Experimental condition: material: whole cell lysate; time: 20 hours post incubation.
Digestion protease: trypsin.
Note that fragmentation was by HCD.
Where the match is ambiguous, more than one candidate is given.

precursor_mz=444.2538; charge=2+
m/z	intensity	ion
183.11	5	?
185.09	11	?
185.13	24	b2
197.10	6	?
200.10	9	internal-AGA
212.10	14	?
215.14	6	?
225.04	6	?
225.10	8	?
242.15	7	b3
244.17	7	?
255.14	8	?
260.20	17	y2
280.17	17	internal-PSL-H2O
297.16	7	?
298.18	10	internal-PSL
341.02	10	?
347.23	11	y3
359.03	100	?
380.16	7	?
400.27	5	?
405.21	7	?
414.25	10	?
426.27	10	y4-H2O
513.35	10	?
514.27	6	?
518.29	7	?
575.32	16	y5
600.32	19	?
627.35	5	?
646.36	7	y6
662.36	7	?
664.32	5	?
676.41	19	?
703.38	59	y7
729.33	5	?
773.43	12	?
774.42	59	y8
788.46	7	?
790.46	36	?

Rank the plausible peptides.
IAGAMPSLK
Estimated confidence: 99%

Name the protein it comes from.
Arginine biosynthesis bifunctional protein ArgJ (argJ, P59611), residues 131 to 139.

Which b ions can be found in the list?
b2 and b3.